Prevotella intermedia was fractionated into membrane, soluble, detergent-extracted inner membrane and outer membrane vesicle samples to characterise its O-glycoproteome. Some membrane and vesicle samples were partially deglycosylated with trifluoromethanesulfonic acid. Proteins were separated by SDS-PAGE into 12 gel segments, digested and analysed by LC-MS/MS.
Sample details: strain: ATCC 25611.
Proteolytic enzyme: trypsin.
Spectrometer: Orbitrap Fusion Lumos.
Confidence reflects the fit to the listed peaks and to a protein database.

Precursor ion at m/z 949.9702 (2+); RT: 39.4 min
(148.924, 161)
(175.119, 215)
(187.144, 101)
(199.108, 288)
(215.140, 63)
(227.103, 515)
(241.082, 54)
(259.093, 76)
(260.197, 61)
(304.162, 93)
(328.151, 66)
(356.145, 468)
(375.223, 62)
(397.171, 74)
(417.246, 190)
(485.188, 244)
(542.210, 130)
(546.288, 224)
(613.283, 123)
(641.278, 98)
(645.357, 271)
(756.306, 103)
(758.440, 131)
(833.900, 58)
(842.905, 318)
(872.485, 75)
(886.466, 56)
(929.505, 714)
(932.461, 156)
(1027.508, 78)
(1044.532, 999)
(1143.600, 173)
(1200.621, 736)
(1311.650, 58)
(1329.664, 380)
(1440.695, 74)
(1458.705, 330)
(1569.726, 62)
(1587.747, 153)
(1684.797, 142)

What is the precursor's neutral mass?
Result 1897.926 Da; calc: (m/z − 1.00728) × 2.

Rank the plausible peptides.
LTPEEEGVN(+0.98)GNIVEIER
Chance of being right: 0.99

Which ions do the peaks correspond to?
{"y1+": 175.12, "a2+": 187.14, "internal TP": 199.11, "b2+": 215.14, "internal PE": 227.10, "internal EE-H2O": 241.08, "internal EE": 259.09, "y2+": 304.16, "internal TPE": 328.15, "internal PEE": 356.15, "y3+": 417.25, "internal PEEE": 485.19, "internal PEEEG": 542.21, "y4+": 546.29, "internal PEEEGV": 641.28, "y5+": 645.36, "y6+": 758.44, "y15-H2O++": 833.90, "y15++": 842.91, "y7+": 872.49, "y8+": 929.51, "y9-NH3+": 1027.51, "y9+": 1044.53, "y10+": 1143.60, "y11+": 1200.62, "y12-H2O+": 1311.65, "y12+": 1329.66, "y13-H2O+": 1440.70, "y13+": 1458.71, "y14-H2O+": 1569.73, "y14+": 1587.75, "y15+": 1684.80}